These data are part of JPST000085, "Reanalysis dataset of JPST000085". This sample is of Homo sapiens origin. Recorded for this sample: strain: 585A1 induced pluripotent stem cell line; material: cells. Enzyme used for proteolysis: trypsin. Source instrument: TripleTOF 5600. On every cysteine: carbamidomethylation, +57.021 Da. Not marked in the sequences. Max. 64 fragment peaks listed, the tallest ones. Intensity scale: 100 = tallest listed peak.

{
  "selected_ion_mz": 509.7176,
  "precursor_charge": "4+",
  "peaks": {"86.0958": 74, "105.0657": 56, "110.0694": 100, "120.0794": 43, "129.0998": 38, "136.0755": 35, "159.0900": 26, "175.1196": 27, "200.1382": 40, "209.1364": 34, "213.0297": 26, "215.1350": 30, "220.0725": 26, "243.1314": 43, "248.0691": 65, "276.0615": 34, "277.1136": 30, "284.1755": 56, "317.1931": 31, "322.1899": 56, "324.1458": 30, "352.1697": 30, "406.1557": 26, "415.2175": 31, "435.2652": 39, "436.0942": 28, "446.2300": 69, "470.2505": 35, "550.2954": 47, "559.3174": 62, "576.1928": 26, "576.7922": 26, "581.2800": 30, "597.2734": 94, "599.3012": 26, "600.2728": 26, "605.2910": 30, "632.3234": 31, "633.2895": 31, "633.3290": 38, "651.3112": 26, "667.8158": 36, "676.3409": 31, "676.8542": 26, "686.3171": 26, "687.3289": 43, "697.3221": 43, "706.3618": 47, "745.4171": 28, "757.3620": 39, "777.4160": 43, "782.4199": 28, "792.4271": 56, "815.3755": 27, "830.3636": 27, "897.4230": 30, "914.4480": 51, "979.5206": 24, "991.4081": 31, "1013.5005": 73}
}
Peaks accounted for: 284.1755 y2 +HK, 470.2505 y3 +W, 599.3012 y4 +E, 686.3171 y5 +S, 914.4480 y7 +DI, 1013.5005 y8 +V, 632.3234 y10^2 +LH, 757.3620 y12^2 +YS, 248.0691 b2 +SC, 581.2800 y4-H2O, 897.4230 y7-NH3, 220.0725 a2, 415.2175 internal VDIS, 436.0942 internal CCD, 86.0958 imm L/I, 110.0694 imm H, 136.0755 imm Y, 159.0900 imm W
Leading candidate: SCCDYSLHVDISEWHK
ID confidence: very high
Mods: only the fixed ones
Chemical formula: C87H126N24O29S2
Calculated mass: 2034.8564 Da
Explained intensity: 33%
Backbone bonds with an ion: 9 of 15
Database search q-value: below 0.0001
Residues whose order the peaks leave open: S1-C2, C3-D4, Y5-S6, L7-H8, D10-I11, H15-K16